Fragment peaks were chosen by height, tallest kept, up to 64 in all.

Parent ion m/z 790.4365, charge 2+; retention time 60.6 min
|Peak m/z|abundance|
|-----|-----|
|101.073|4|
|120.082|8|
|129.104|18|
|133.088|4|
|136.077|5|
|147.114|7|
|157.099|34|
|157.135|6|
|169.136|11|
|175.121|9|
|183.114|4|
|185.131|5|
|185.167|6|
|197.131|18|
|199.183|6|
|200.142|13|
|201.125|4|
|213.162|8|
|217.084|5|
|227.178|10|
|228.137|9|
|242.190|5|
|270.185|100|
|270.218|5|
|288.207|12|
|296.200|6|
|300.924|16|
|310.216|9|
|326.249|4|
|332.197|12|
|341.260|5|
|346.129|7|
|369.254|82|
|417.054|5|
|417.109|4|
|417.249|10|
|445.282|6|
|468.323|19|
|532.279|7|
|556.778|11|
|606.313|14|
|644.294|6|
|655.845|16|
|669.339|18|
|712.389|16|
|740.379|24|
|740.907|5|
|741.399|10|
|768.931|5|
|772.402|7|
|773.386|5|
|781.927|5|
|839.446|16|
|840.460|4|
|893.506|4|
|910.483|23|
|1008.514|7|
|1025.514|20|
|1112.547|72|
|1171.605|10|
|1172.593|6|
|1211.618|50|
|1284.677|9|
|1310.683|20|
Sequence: (carb)-IIVVSDAVAHDELR
Reliability: 0.90
Formula: C68H114N20O23 | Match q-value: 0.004 | Order not fixed by the main ion series: none
Ion assignments:
mz,ion
270.19,b2+
369.25,b3+
1112.55,y10+
1211.62,y11+
157.10,b1+
740.38,y6+
910.48,y8+
1025.51,y9+
1310.68,y12+
468.32,b4+
129.10,a1+
669.34,y5+
712.39,y13++
839.45,y7+
655.85,y12++
606.31,y11++
288.21,y2+
556.78,y10++
417.25,y3+
175.12,y1+
213.16,internal IV
532.28,y4+
185.17,internal IV-CO
341.26,a3+
781.93,prec-NH3++
242.19,a2+

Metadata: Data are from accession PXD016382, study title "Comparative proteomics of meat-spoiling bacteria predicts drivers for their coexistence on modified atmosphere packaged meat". Sample details: material: bacterial cells; medium: meat simulation medium; time: exponential growth phase. Protein cleavage by trypsin. Spectra were recorded on Q Exactive HF-X using HCD fragmentation.